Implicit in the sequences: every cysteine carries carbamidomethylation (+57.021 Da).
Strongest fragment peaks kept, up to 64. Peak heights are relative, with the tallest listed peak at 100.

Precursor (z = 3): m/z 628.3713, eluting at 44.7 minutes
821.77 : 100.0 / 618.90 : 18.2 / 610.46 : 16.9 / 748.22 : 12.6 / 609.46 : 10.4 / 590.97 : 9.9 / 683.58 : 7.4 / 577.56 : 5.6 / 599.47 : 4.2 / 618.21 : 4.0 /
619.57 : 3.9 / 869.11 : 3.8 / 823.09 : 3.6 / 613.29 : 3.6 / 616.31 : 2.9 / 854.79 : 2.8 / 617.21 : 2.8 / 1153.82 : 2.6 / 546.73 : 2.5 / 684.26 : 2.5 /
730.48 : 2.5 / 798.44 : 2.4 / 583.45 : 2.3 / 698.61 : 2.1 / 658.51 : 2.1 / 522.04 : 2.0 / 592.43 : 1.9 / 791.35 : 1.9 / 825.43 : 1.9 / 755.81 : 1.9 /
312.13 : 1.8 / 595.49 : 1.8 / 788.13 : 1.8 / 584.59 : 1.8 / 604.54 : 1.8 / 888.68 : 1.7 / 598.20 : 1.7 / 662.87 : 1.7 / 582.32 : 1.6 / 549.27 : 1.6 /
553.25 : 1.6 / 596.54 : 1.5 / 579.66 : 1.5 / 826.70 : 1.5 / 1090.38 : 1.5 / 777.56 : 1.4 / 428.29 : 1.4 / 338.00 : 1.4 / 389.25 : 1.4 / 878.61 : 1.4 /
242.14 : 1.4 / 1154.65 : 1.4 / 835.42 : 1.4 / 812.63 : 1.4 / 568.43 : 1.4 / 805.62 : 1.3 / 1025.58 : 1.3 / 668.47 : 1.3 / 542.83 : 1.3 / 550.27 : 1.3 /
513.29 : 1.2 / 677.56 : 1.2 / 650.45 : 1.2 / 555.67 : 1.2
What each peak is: {"821.77": "y14^2", "748.22": "y13^2", "590.97": "y15^3", "683.58": "y12^2", "577.56": "y10^2", "599.47": "b5-H2O", "869.11": "b15^2", "613.29": "y5-H2O", "1153.82": "y10", "730.48": "b6", "1154.65": "y10 isotope"}
Matches: {"IKFEVLPAPTREEILK": "99%"}
Mods: none | Calculated monoisotopic mass: 1882.0928 Da | Error: -0.4 ppm | Matched intensity: 53% | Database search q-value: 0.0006 | Organism: Trypanosoma brucei | Precursor neutral mass: 1882.092 Da

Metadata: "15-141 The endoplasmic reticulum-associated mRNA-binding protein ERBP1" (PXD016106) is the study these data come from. Species: Trypanosoma brucei. Sample conditions: material: bloodstream-form cells, affinity-purified protein complexes; extract: tandem affinity purification eluate. Digest: trypsin. Instrument: LTQ Orbitrap (fragmentation by CID). Fragment masses are of low resolution, good to about 0.5 m/z.